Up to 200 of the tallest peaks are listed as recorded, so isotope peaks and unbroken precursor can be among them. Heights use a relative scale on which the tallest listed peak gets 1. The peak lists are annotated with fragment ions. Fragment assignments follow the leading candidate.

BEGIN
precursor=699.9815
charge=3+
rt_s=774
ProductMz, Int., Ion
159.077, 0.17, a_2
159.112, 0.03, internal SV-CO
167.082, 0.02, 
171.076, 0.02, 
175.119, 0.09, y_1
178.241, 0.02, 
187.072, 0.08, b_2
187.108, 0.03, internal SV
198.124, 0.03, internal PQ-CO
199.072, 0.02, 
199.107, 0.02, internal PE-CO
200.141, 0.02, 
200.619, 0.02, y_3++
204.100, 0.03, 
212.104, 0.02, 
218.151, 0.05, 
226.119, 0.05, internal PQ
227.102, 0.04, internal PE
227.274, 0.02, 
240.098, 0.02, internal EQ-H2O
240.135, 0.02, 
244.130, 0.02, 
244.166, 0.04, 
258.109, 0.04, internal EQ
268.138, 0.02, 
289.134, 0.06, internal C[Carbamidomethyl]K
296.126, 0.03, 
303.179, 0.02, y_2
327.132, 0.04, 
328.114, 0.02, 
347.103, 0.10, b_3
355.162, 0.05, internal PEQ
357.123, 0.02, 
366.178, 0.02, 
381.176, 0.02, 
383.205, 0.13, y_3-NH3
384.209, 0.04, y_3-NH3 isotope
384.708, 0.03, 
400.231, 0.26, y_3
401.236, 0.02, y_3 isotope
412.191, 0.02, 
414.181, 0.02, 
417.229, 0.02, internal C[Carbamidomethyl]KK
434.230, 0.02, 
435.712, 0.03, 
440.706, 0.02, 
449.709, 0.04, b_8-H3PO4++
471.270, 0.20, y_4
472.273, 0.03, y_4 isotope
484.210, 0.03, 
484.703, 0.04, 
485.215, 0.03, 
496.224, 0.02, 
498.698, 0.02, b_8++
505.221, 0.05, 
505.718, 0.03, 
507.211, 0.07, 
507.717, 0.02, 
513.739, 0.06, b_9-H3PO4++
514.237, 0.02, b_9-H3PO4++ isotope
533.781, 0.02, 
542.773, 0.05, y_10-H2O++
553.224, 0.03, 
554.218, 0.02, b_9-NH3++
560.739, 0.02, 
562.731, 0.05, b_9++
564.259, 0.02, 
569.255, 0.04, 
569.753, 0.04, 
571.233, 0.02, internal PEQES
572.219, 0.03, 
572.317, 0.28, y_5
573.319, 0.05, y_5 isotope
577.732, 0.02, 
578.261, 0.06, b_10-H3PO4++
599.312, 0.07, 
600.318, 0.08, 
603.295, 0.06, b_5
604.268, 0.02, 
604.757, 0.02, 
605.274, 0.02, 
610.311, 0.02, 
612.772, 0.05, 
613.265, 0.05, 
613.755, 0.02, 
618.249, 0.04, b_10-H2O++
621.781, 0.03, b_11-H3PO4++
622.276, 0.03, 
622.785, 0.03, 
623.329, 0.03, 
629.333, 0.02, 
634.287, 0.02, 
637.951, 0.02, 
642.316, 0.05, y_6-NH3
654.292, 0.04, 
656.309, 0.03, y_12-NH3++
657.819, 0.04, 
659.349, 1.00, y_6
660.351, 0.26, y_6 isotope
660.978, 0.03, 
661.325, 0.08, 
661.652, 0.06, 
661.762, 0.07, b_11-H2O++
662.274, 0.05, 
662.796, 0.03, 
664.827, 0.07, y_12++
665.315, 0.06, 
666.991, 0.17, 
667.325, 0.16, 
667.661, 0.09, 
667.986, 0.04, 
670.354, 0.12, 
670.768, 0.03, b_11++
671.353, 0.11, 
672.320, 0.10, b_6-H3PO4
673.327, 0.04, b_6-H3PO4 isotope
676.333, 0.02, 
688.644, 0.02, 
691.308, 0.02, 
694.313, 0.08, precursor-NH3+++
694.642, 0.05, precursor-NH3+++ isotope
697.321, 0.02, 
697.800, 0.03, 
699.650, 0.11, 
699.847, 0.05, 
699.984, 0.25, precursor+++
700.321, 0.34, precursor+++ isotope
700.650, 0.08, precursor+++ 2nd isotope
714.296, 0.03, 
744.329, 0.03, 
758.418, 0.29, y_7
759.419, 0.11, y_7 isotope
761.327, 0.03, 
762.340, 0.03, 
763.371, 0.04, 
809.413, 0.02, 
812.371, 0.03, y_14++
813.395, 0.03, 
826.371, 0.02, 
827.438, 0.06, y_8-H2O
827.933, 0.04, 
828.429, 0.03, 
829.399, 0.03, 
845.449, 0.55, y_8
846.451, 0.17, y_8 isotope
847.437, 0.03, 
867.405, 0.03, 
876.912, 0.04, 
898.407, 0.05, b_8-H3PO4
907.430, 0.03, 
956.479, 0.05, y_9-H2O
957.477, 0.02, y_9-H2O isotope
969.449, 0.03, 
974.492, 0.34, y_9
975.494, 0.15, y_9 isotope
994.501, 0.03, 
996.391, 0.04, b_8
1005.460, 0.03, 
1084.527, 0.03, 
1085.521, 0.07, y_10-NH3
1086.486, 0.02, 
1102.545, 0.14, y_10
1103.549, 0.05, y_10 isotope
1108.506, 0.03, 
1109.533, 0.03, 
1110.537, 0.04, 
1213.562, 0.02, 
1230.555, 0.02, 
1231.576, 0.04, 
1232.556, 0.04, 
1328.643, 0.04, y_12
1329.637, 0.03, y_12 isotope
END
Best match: DAC[Carbamidomethyl]KKS[Phospho]PEQESVSTAPQR
Confidence in the match: very strong, 99%
Mass error: +1.4 ppm | Source protein: Spartin (Spart, Q8R1X6) | Position in protein: 121-138 | Order not shown by the fragments: D1-A2, P7-E8

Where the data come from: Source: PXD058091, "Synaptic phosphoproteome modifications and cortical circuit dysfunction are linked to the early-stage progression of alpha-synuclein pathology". The analysed material came from Mus musculus. The sample: strain: C57; material: sensorimotor cortex homogenate; treatment: alpha-synuclein preformed fibrils; time: 3 months post-injection; extract: phosphopeptide enrichment (PolyMAC). Digested with trypsin. Instrument used: Orbitrap Fusion Lumos. Fragmentation used: HCD.